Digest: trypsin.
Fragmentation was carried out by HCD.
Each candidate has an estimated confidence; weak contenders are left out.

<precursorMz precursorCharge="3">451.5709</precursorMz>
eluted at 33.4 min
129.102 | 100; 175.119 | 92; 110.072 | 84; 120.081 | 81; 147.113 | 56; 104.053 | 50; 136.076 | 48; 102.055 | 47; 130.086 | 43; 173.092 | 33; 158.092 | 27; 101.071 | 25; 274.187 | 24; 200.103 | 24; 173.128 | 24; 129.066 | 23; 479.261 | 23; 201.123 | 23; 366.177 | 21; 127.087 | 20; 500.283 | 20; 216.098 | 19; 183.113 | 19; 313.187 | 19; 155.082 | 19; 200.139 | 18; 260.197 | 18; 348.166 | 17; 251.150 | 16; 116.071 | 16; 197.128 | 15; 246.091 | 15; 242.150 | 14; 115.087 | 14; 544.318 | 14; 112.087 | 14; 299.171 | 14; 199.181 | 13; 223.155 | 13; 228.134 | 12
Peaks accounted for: 175.119 is y1+ | 274.187 is y2+ | 500.283 is y4+ | 251.150 is b2+ | 366.177 is b3+ | 479.261 is b4+ | 158.092 is y1-NH3+ | 348.166 is b3-H2O+ | 223.155 is a2+ | 102.055 is imm E | 104.053 is imm M | 110.072 is imm H | 112.087 is imm R-NH3
Putative peptide: HLDLM[Oxidation]INPEVR
ID confidence: 70%
Close rivals: HLDLM[Oxidation]LNPEVR 25%
The I/L forms fit the peaks equally well.
Measured neutral mass: 1351.691 Da